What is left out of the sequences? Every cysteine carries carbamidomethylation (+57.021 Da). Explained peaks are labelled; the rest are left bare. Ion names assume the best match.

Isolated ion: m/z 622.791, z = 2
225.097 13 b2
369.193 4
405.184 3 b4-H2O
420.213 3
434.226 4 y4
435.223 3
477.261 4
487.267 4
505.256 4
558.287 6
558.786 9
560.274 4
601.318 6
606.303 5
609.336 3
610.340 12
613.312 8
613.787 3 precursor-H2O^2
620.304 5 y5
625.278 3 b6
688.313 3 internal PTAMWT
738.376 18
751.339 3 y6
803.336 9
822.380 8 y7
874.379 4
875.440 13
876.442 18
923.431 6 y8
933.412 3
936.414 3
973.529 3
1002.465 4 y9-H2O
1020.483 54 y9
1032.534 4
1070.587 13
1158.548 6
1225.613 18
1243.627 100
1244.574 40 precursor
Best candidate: SHPTAMWTDAK
Confidence in the match: almost certain
Lower-ranked matches: -
Chemical formula: C54H81N15O17S
Monoisotopic mass: 1243.5656 Da
Intensity explained: 35%
Bonds covered: 6 of 10
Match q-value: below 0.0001
Taxon: Caulobacter vibrioides

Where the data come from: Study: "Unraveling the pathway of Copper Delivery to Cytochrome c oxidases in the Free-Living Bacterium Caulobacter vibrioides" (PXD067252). The sample material stems from Caulobacter vibrioides NA1000. Sample conditions: strain: NA1000; material: whole cells. The proteins had been digested by trypsin. Source instrument: timsTOF Pro.